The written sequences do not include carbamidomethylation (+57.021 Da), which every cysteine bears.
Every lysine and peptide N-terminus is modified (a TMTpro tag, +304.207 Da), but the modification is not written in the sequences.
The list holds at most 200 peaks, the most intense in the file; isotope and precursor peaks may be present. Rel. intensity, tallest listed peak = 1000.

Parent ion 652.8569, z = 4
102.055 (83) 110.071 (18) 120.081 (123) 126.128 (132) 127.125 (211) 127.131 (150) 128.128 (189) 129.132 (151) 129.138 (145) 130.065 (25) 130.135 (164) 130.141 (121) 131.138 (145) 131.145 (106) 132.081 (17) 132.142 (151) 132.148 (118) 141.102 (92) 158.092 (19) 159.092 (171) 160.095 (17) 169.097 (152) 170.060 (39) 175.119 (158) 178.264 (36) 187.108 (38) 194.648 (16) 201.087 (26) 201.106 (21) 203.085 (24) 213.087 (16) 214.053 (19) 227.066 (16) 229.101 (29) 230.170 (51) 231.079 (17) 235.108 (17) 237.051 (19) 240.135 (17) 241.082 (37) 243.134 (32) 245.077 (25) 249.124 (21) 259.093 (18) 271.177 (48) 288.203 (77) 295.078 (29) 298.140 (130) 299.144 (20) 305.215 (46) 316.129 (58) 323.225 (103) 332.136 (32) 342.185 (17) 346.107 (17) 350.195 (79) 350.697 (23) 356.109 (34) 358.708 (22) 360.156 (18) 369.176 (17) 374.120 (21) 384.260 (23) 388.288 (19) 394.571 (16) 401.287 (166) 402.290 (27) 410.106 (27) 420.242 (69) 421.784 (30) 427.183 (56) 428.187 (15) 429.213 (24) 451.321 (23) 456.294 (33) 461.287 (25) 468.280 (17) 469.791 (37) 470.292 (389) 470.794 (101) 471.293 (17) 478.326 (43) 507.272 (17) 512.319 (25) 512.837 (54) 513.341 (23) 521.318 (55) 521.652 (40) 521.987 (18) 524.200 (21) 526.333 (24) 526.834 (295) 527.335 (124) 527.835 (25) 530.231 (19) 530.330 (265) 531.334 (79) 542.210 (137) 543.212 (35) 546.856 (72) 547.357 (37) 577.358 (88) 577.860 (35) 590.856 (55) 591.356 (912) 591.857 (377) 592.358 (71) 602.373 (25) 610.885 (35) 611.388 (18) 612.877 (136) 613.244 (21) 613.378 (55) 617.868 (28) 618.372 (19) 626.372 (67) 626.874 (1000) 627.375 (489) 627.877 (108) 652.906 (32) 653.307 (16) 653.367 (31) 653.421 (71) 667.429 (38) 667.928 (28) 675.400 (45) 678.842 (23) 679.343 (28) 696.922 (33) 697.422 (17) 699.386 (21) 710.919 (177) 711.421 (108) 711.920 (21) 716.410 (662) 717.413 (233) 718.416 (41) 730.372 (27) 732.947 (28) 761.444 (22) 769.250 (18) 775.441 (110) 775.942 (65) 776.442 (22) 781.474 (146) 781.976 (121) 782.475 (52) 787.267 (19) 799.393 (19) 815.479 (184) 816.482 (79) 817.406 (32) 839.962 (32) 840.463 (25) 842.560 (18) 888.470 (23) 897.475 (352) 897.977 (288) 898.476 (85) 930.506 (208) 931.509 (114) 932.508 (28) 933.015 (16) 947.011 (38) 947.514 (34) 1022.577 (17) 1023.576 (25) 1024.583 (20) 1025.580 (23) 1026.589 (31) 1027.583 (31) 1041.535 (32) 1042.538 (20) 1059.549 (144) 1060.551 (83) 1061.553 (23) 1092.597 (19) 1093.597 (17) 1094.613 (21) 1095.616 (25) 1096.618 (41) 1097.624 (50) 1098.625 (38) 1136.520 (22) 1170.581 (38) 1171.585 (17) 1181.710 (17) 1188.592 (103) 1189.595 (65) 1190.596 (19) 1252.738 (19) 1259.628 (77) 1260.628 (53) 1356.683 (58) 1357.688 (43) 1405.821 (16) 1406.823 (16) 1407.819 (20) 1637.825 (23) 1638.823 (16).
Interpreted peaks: 626.874 is b6²⁺, 591.356 is b5²⁺, 716.410 is y5, 627.375 is b6²⁺ iso1, 470.292 is b3²⁺, 591.857 is b5²⁺ iso1, 897.475 is b11²⁺, 526.834 is b4²⁺, 897.977 is b11²⁺ iso1, 530.330 is y4, 717.413 is y5 iso1, 127.125 is tag reporter, 930.506 is y7, 128.128 is tag reporter, 815.479 is y6, 710.919 is b8²⁺, 159.092 is W immonium, 401.287 is y3, 130.135 is tag reporter, 175.119 is y1, 169.097 is internal-AP, 132.142 is tag reporter, 129.132 is tag reporter, 127.131 is tag reporter, 129.138 is tag reporter, 131.138 is tag reporter, 1059.549 is y8, 542.210 is internal-PAEED, 126.128 is tag reporter, 298.140 is internal-EAP, 527.335 is b4²⁺ iso1, 130.141 is tag reporter, 132.148 is tag reporter, 931.509 is y7 iso1, 775.441 is b9²⁺, 711.421 is b8²⁺ iso1, 627.877 is b6²⁺ iso2, 131.145 is tag reporter, 1188.592 is y9, 470.794 is b3²⁺ iso1, 141.102 is internal-AP-CO, 898.476 is b11²⁺ iso2, 102.055 is E immonium, 1060.551 is y8 iso1, 531.334 is y4 iso1, 350.195 is y5-NH3²⁺, 816.482 is y6 iso1, 1259.628 is y10, 288.203 is y2, 592.358 is b5²⁺ iso2, 420.242 is b1, 1189.595 is y9 iso1, 775.942 is b9²⁺ iso1, 316.129 is internal-WE, 1356.683 is y11, 427.183 is internal-PAEE, 1260.628 is y10 iso1, 271.177 is y2-NH3, 305.215 is cleaved tag, 675.400 is b7²⁺, 1357.688 is y11 iso1, 718.416 is y5 iso2, 947.011 is b12²⁺, 1170.581 is y9-H2O, 241.082 is internal-EE-H2O, 543.212 is internal-PAEED iso1, 947.514 is b12²⁺ iso1, 356.109 is internal-EED-H2O, 839.962 is b10²⁺, 243.134 is internal-LE, 1041.535 is y8-H2O, 932.508 is y7 iso2, 617.868 is b6-H2O²⁺, 679.343 is y11²⁺ iso1, 402.290 is y3 iso1, 201.087 is internal-EA, 840.463 is b10²⁺ iso1, 512.319 is y4-H2O, 461.287 is b3-H2O²⁺, 527.835 is b4²⁺ iso2, 245.077 is internal-ED, 429.213 is internal-WEI, 1061.553 is y8 iso2, 888.470 is b11-H2O²⁺, 384.260 is y3-NH3, 350.697 is y5-NH3²⁺ iso1, 678.842 is y11²⁺, 358.708 is y5²⁺, 776.442 is b9²⁺ iso2, 699.386 is y5-NH3, 374.120 is internal-EED, 711.920 is b8²⁺ iso2, 1042.538 is y8-H2O iso1, 299.144 is internal-EAP iso1, 1190.596 is y9 iso2, 1252.738 is b6, 158.092 is y1-NH3, 618.372 is b6-H2O²⁺ iso1, 259.093 is internal-EE, 507.272 is b2, 369.176 is internal-EAPA, 471.293 is b3²⁺ iso2, 1181.710 is b5, 1171.585 is y9-H2O iso1, 160.095 is W immonium iso1, 240.135 is internal-APA, 227.066 is internal-ED-H2O, 428.187 is internal-PAEE iso1
Best match: DSKLEAPAEEDVWEILR
Conf.: very strong
Next best: nothing close
PTMs: only the fixed ones; Theoretical neutral mass: 2607.4041 Da; Mass error: -2.2 ppm; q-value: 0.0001; Order not shown by the fragments: none

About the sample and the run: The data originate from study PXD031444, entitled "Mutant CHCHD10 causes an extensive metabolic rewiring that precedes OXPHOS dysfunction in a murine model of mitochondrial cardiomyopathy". Sampled organism(s): Mus musculus. Recorded for this sample: material: heart. Digestion protease: trypsin. For these measurements the instrument was Orbitrap Fusion Lumos and fragmentation was done by HCD.